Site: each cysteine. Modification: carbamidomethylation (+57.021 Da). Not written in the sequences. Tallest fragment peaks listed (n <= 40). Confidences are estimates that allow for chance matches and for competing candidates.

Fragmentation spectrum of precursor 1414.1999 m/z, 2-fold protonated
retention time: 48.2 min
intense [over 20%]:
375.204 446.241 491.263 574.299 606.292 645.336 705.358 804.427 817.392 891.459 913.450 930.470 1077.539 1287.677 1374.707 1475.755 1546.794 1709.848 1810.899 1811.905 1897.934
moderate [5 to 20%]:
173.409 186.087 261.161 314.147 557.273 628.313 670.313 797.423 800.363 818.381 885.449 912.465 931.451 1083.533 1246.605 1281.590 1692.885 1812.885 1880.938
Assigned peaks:
| m/z | ion |
|---|---|
| 491.263 | y4 |
| 606.292 | y5 +D |
| 705.358 | y6 +V |
| 804.427 | y7 +V |
| 891.459 | y8 +S |
| 1077.539 | y9 +W |
| 1287.677 | y11 +PI |
| 1374.707 | y12 +S |
| 1475.755 | y13 +T |
| 1546.794 | y14 +A |
| 1709.848 | y15 +Y |
| 1810.899 | y16 +T |
| 1897.934 | y17 +S |
| 261.161 | b2 +FL |
| 375.204 | b3 +N |
| 446.241 | b4 +A |
| 574.299 | b5 +Q |
| 645.336 | b6 +A |
| 817.392 | b8 +GD |
| 930.470 | b9 +L |
| 1083.533 | y20-17^2 |
| 557.273 | b5-17 |
| 628.313 | b6-17 |
| 800.363 | b8-17 |
| 912.465 | b9-18 |
| 913.450 | b9-17 |
| 186.087 | int NA |
| 314.147 | int NAQ |
| 1811.905 | y16+i |
Likeliest peptide: FLNAQAGDLSTYATSPIWSVVDGPW[Trp->Kynurenin]K
Conf.: 0.85
Other possibilities: none of these (confidence 0.15)
PTMs: oxidation to kynurenine on W25; Elemental formula: C130H191N31O40; Precursor error: -0.4 ppm; Taxon: Ferrimicrobium acidiphilum; Precursor neutral mass: 2826.385 Da

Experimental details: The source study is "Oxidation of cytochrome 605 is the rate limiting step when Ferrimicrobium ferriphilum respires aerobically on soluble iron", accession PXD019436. Source organism: Ferrimicrobium acidiphilum DSM 19497. Experimental condition: strain: DSM 19497; material: cells. The peptides come from proteins digested with trypsin. Fragmentation: HCD; instrument: Orbitrap Fusion.